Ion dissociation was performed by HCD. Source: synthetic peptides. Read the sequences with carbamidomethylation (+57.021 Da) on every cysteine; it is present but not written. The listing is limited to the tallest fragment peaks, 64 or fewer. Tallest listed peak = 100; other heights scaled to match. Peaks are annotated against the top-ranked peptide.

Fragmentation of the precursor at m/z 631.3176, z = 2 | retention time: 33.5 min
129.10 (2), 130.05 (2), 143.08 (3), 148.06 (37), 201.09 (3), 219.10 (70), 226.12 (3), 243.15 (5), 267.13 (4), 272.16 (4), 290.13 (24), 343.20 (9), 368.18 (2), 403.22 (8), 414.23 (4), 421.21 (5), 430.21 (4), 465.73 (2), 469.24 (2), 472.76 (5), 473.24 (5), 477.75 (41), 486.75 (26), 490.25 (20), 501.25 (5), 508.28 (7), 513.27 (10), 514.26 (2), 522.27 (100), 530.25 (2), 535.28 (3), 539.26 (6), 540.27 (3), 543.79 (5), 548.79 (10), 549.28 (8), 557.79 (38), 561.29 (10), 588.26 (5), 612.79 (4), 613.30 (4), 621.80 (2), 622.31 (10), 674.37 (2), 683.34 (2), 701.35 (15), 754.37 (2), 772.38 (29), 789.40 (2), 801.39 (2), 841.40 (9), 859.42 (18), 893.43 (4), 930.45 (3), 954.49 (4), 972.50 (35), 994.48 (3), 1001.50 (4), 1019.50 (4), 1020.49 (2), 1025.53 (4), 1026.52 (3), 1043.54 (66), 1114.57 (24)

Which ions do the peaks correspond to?
148.06 [y1]; 219.10 [y2]; 290.13 [y3]; 403.22 [y4]; 490.25 [y5]; 561.29 [y6]; 674.37 [y7]; 789.40 [y8]; 1019.50 [y10]; 243.15 [b2]; 473.24 [b4]; 588.26 [b5]; 701.35 [b6]; 772.38 [b7]; 859.42 [b8]; 430.21 [b8++]; 972.50 [b9]; 486.75 [b9++]; 1043.54 [b10]; 522.27 [b10++]; 1114.57 [b11]; 557.79 [b11++]; 130.05 [y1-H2O]; 201.09 [y2-H2O]; 226.12 [b2-NH3]; 683.34 [b6-H2O]; 754.37 [b7-H2O]; 841.40 [b8-H2O]; 421.21 [b8-H2O++]; 954.49 [b9-H2O]; 477.75 [b9-H2O++]; 1025.53 [b10-H2O]; 513.27 [b10-H2O++]; 548.79 [b11-H2O++]; 549.28 [b11-NH3++]; 622.31 [prec-H2O++]; 143.08 [AA internal]; 272.16 [LAS internal]; 343.20 [ASLA internal]

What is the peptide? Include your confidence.
NKTEDLASLAAE
Probability: 99%
Alternatives: n/a

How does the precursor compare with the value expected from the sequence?
The theoretical value, m/z 631.3172, yields a relative error of +0.7 ppm.

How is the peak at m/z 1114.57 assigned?
The ion b11 gives the peak at m/z 1114.57; it corresponds to the first 11 residues (NKTEDLASLAA), charge 1+.